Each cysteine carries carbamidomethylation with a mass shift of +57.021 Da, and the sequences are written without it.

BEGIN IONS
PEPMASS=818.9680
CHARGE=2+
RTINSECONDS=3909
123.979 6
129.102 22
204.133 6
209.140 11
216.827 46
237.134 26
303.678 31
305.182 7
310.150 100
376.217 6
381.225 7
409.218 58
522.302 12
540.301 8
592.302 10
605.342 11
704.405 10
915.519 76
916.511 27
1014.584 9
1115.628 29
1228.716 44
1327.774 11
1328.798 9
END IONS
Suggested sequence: TAHVITVPLITDATGK
Confidence: firm
Other possibilities: none in contention
PTMs: none | Calculated mass: 1635.9196 Da | Mass error: +1.1 ppm | Explained intensity: 78% | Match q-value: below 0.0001 | Taxon: Streptococcus mutans | Neutral mass: 1635.921 Da | Stretches of unproven order: T1-H3, P8-D12, G15-K16
Peak identities: 129.102 y1-H2O | 204.133 y2 | 209.140 int. HV-CO | 237.134 int. HV | 305.182 y3 | 310.150 b3 | 376.217 y4 | 381.225 a4 | 409.218 b4 | 522.302 b5 | 540.301 int. PLITD | 605.342 b6-H2O | 704.405 b7-H2O | 915.519 y9 | 1014.584 y10 | 1115.628 y11 | 1228.716 y12 | 1327.774 y13

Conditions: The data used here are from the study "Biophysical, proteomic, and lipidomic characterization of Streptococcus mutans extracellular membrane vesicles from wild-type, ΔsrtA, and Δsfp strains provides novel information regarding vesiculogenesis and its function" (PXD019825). Sample: Streptococcus mutans serotype C. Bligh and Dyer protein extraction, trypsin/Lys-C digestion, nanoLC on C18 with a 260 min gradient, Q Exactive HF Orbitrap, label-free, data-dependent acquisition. Conditions of this sample: material: cytoplasmic membrane; medium: Terleckyj defined medium; genotype: wild type. Digested with trypsin. Measured on Q Exactive HF.